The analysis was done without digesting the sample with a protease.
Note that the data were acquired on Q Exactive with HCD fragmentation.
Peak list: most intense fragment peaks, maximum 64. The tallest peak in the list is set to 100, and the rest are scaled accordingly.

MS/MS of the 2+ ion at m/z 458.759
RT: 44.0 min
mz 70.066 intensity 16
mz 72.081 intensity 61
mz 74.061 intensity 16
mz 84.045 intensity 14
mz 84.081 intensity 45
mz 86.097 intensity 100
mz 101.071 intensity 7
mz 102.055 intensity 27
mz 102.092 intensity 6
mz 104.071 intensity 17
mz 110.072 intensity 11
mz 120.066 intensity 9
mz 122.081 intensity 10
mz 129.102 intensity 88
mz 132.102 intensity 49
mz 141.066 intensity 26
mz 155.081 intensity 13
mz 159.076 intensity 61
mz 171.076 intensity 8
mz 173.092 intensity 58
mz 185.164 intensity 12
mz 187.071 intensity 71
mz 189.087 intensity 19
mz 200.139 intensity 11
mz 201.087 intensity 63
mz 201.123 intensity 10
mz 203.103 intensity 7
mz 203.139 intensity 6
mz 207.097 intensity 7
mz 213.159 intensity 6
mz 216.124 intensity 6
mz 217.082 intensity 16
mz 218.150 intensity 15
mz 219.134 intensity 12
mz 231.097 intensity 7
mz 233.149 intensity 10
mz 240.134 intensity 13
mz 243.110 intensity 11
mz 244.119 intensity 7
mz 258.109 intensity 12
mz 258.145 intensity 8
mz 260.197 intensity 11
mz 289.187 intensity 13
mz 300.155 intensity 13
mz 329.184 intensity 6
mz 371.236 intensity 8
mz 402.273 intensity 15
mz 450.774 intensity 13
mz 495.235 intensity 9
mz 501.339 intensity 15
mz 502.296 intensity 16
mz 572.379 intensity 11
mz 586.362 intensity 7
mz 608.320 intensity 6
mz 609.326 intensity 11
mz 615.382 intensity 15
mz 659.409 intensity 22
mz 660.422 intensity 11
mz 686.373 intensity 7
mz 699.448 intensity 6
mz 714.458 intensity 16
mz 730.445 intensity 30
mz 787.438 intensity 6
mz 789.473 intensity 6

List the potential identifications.
* GEASAVLAKA | 0.99

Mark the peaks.
y2 +KA = 218.150, y3 +A = 289.187, y4 +L = 402.273, y5 +V = 501.339, y6 +A = 572.379, y7 +S = 659.409, y8 +A = 730.445, b2 +GE = 187.071, b3 +A = 258.109, y2-H2O = 200.139, y2-NH3 = 201.123, a2 = 159.076, internal-SAV-H2O = 240.134, internal-SAV = 258.145, internal-ASAV = 329.184, immonium V = 72.081, immonium E-H2O = 84.045, immonium K-NH3 = 84.081, immonium L/I = 86.097, immonium E = 102.055

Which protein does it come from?
Stomatin-like protein 2, mitochondrial (STOML2, Q9UJZ1), residues 242 to 251.